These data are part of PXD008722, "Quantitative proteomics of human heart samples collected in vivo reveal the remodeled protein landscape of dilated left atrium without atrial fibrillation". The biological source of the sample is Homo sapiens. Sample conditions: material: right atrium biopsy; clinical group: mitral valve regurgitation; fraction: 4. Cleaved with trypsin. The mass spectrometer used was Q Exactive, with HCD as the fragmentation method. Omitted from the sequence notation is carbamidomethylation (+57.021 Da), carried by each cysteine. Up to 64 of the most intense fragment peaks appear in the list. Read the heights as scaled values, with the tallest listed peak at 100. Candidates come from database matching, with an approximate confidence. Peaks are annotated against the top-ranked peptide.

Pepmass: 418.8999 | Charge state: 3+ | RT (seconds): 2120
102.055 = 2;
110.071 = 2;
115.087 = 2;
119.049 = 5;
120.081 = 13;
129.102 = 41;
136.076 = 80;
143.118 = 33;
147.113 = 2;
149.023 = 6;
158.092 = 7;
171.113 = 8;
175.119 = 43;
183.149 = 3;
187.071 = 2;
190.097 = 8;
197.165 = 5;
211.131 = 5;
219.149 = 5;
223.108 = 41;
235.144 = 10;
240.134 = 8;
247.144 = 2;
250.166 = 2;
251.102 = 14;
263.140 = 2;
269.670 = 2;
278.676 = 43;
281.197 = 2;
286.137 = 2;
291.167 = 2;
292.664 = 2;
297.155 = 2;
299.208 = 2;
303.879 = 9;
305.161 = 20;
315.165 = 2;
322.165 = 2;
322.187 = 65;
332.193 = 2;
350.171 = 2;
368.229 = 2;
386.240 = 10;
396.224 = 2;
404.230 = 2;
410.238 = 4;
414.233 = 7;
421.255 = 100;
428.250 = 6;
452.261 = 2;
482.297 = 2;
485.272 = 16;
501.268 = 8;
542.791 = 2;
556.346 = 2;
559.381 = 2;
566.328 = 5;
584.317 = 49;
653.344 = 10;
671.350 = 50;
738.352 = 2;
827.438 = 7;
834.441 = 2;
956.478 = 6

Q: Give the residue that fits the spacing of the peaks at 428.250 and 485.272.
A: The difference is 57.022, which corresponds to glycine (G), residue mass 57.021.

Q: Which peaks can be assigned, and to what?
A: y1 +R (175.119), y2 +F (322.187), y3 +V (421.255), y3(2+) (211.131), y4 +Y (584.317), y4(2+) (292.664), y5 +S (671.350), y7 +GV (827.438), y8 +E (956.478), y9(2+) +K (542.791), b2 +GL (171.113), b3 +K (299.208), b4 +E (428.250), b5 +G (485.272), b8 +VSY (834.441), y1-NH3 (158.092), y2-NH3 (305.161), y3-NH3 (404.230), y5-H2O (653.344), b3-H2O (281.197), b4-H2O (410.238), b6-H2O (566.328), a2 (143.118), internal EG (187.071), internal VF-CO (219.149), internal SY-CO (223.108), internal YV-CO (235.144), internal VF (247.144), internal SY (251.102), internal YV (263.140), internal EGV (286.137), internal KEG-H2O (297.155), internal KEG (315.165), internal VSY (350.171), internal KEGV (414.233), imm E (102.055), imm F (120.081), imm Y (136.076)

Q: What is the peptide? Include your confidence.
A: GLKEGVSYVFR (prob. 99%)

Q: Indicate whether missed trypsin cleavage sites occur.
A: 1 skipped, after K3.

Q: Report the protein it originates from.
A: Myomesin-1 (MYOM1, P52179), residues 1104 to 1114.